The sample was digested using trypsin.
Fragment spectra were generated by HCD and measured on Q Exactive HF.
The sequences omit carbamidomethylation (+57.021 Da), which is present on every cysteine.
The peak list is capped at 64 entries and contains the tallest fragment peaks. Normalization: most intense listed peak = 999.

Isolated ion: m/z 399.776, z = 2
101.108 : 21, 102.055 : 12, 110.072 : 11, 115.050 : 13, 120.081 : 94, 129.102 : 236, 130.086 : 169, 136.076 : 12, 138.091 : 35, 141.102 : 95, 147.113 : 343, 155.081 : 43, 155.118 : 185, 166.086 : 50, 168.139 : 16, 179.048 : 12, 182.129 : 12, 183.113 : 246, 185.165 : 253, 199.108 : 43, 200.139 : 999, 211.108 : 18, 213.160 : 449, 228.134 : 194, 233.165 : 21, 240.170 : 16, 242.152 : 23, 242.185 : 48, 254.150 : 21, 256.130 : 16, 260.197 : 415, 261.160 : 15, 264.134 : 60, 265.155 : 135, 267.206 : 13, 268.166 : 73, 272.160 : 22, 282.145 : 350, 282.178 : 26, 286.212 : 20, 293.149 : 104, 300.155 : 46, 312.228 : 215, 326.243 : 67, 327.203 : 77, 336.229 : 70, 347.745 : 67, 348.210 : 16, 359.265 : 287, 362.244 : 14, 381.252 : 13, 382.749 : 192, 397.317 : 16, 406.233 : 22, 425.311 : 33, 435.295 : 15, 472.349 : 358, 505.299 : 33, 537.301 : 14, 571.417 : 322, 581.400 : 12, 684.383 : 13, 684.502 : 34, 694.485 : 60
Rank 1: NLVIVLK
Confidence: 99%
Mods: none | Chemical formula: C38H71N9O9 | Calculated monoisotopic mass: 797.5375 Da | Matched intensity: 66% | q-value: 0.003 | Neutral mass: 797.537 Da
Assigned peaks: Imm-K 101.108 | y(1)-H2O 129.102 | y(1)-NH3 130.086 | y(1) 147.113 | internal LV-CO 185.165 | a(2) 200.139 | b(2)-NH3 211.108 | internal LV 213.160 | b(2) 228.134 | y(2)-H2O 242.185 | y(2) 260.197 | y(5) 2+ 286.212 | internal VIV 312.228 | internal LVI 326.243 | b(3) 327.203 | y(3) 359.265 | internal LVIV 425.311 | y(4) 472.349 | y(5) 571.417 | y(6) 684.502